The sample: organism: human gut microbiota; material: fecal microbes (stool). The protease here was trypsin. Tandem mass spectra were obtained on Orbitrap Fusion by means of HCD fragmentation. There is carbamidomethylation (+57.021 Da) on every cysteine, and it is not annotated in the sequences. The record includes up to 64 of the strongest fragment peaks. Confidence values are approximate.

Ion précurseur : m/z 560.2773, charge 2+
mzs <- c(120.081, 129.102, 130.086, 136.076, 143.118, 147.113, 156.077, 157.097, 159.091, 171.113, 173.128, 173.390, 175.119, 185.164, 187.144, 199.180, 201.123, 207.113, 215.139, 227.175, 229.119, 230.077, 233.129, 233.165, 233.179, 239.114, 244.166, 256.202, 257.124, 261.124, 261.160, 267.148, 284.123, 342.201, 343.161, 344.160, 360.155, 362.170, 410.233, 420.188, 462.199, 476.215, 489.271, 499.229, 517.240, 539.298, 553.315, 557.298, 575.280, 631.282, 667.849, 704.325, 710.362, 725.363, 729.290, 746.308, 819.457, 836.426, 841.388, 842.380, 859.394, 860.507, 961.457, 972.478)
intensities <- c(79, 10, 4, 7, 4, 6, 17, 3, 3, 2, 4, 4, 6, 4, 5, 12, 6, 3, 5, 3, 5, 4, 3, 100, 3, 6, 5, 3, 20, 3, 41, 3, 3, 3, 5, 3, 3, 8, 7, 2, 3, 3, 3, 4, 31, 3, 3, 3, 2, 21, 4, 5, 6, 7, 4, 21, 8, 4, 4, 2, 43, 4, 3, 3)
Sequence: FLLDNPYTH
Confidence: 99%
Theoretical neutral mass: 1118.5397 Da
Precursor mass error: +0.3 ppm
Matched intensity: 76%
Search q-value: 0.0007
Observed mass: 1118.540 Da
Order not fixed by the main ion series: none
Peak annotations:
| m/z | ion |
|---|---|
| 120.081 | imm. F |
| 136.076 | imm. Y |
| 156.077 | y_1 |
| 199.180 | internal-LL-CO |
| 201.123 | internal-LD-CO |
| 227.175 | internal-LL |
| 229.119 | internal-LD |
| 230.077 | internal-DN |
| 233.129 | internal-PY-CO |
| 233.165 | a_2 |
| 239.114 | y_2-H2O |
| 257.124 | y_2 |
| 261.124 | internal-PY |
| 261.160 | b_2 |
| 342.201 | internal-LLD |
| 343.161 | internal-LDN |
| 344.160 | internal-PYT-H2O |
| 362.170 | internal-PYT |
| 420.188 | y_3 |
| 476.215 | internal-NPYT |
| 489.271 | b_4 |
| 499.229 | y_4-H2O |
| 517.240 | y_4 |
| 631.282 | y_5 |
| 729.290 | y_6-NH3 |
| 746.308 | y_6 |
| 841.388 | y_7-H2O |
| 859.394 | y_7 |
| 972.478 | y_8 |